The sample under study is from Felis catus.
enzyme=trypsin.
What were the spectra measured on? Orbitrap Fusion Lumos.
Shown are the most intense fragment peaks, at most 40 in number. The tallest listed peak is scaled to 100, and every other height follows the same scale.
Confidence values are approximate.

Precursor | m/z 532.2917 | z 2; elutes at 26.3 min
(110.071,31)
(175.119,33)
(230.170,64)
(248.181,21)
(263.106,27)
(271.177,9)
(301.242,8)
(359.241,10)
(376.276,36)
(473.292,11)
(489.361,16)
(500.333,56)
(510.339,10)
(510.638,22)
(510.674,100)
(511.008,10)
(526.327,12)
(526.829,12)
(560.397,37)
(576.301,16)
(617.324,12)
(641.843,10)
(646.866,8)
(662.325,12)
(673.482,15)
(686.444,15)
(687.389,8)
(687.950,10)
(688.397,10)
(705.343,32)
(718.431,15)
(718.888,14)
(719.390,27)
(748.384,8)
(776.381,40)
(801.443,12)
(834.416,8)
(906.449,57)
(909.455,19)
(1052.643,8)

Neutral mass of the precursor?
The expression (m/z − 1.00728) × 2 evaluates to 1062.569 Da.

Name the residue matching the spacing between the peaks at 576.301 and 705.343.
Gap 129.042: glutamate (E), residue mass 129.043.

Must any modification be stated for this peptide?
Yes. Modification entry: a TMT 6/10/11-plex tag on the N-terminus.

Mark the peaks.
| m/z | ion |
|---|---|
| 175.12 | y1 |
| 230.17 | cleaved tag |
| 271.18 | y2-17 |
| 359.24 | y3 |
| 576.30 | b3 |
| 705.34 | b4 |
| 748.38 | a5 |
| 776.38 | b5 |

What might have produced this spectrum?
(+229.16)-SMQEALR (0.90)

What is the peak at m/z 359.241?
For m/z 359.241, the assignment is y3: the last 3 residues (ALR), charge 1+.

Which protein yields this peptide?
Carbohydrate kinase PfkB domain-containing protein (KHK, A0ABI7XFM4), residues 318 to 324.